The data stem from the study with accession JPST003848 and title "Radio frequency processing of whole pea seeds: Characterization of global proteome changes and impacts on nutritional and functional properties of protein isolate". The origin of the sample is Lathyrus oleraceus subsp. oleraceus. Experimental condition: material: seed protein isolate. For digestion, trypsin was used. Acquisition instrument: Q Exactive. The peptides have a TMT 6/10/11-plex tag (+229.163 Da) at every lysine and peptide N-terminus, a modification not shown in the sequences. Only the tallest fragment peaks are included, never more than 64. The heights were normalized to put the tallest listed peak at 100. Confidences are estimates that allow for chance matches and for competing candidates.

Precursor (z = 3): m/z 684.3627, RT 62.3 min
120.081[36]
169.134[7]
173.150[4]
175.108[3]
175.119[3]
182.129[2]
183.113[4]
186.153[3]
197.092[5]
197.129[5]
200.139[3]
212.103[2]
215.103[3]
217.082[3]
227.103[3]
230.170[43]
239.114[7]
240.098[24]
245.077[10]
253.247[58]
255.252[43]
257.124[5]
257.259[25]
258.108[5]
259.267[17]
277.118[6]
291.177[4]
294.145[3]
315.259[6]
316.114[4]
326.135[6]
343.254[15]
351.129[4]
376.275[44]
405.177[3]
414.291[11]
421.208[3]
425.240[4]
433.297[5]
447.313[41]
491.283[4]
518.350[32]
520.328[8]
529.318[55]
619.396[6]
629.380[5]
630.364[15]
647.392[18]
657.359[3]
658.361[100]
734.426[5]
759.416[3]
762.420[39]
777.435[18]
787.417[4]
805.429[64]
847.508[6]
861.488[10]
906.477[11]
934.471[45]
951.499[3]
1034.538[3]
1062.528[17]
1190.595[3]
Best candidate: LADEFEQQVDEAAK (high)
Mods: only the fixed ones
Monoisotopic mass: 2050.0624 Da
Precursor mass error: +1.9 ppm
Share of listed intensity explained: 73%
Bonds covered: 13 of 13
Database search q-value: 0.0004
Observed mass: 2050.066 Da
Peak labels: 120.081 = imm(F) | 215.103 = int VD | 217.082 = int DE-CO | 230.170 = tag ion | 240.098 = int EQ-H2O | 245.077 = int DE | 257.124 = int QQ | 258.108 = int EQ | 277.118 = int EF | 315.259 = a1 | 316.114 = int ADE | 343.254 = b1 | 376.275 = y1 | 405.177 = int FEQ | 414.291 = b2 | 447.313 = y2 | 518.350 = y3 | 529.318 = b3 | 629.380 = y4-H2O | 630.364 = y4-NH3 | 647.392 = y4 | 658.361 = b4 | 762.420 = y5 | 777.435 = a5 | 787.417 = b5-H2O | 805.429 = b5 | 861.488 = y6 | 906.477 = a6 | 934.471 = b6 | 1034.538 = a7 | 1062.528 = b7 | 1190.595 = b8